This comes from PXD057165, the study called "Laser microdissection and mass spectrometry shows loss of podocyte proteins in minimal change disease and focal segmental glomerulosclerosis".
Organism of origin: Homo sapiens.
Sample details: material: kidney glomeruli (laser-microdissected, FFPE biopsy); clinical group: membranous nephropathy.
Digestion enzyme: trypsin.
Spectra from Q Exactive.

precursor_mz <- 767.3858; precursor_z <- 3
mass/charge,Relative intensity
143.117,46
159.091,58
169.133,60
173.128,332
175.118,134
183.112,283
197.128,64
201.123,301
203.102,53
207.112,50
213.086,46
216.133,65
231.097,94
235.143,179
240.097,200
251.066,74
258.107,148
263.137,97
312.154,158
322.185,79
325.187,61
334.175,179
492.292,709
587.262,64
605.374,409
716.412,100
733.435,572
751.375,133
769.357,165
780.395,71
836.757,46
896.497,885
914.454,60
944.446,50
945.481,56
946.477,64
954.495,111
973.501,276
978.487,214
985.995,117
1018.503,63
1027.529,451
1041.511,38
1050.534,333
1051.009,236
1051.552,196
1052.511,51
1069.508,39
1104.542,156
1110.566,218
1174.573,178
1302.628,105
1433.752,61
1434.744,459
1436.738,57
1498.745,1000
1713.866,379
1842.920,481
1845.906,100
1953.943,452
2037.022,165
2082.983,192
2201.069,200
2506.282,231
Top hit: VTEQESKPVQM[+15.9949]MYQIGLFR
Chance of being right: 0.98
Other contenders: n/a
Elemental formula: C101H162N26O31S2; Theoretical neutral mass: 2299.1341 Da; Mass error: +0.6 ppm; Explained intensity: 72%; Bonds covered: 15 of 18; Protein match: Ovalbumin (SERPINB14, P01012); Observed mass: 2299.136 Da
Explained peaks: [(169.133, "PV-CO internal"), (173.128, "a2"), (175.118, "y1"), (183.112, "b2-H2O"), (197.128, "PV internal"), (201.123, "b2"), (203.102, "TE-CO internal"), (213.086, "TE-H2O internal"), (216.133, "SK internal"), (231.097, "TE internal"), (240.097, "EQ-H2O internal"), (258.107, "EQ internal"), (312.154, "b3-H2O"), (322.185, "y2"), (325.187, "PVQ internal"), (492.292, "y4"), (587.262, "b5"), (605.374, "y5"), (716.412, "y6-NH3"), (733.435, "y6"), (896.497, "y7"), (985.995, "y16^2"), (1027.529, "y8"), (1041.511, "y17-H2O^2"), (1110.566, "y9-CH4SO"), (1174.573, "y9"), (1302.628, "y10"), (1434.744, "y12-CH4SO"), (1498.745, "y12"), (1713.866, "y14"), (1842.920, "y15"), (1953.943, "y16-NH3"), (2082.983, "y17-NH3"), (2201.069, "y18")]